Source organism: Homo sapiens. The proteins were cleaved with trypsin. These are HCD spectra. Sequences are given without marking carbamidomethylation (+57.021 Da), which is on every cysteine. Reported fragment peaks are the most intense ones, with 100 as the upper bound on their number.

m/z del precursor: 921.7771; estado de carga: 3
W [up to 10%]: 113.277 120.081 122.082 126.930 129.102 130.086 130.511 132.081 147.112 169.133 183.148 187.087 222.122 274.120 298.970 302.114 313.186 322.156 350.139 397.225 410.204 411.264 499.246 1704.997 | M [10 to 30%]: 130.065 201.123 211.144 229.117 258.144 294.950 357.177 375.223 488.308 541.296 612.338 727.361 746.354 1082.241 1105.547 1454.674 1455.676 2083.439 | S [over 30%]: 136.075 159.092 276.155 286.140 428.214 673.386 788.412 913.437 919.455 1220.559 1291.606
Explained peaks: Imm-W = 159.092 | y6 = 673.386 | y7 = 788.412 | y11 = 1291.606 | y10 = 1220.559 | b5 = 428.214 | y8 = 919.455 | Imm-Y = 136.075 | b9 = 913.437 | b3 = 286.140 | y2 = 276.155 | a2 = 201.123 | y3 = 375.223 | b4 = 357.177 | PLWYAD internal = 746.354 | y9 = 1105.547 | y4 = 488.308 | y12 isotope = 1455.676 | b6 = 541.296 | b8 = 727.361 | b2 = 229.117 | a3 = 258.144 | y12 = 1454.674 | b7 = 612.338 | PL internal = 211.144 | y1-H2O = 129.102 | WPL internal = 397.225 | LGAA internal = 313.186 | y1 = 147.112 | PL-CO internal = 183.148 | DW internal = 302.114 | DW-CO internal = 274.120 | b5-H2O = 410.204 | y1-NH3 = 130.086
Ranking:
1. DLGAALADWPLWYADWMDGQLVEK | firm, 99%
Mods: none
Calculated monoisotopic mass: 2762.3050 Da
Taxon: Homo sapiens
Precursor neutral mass: 2762.309 Da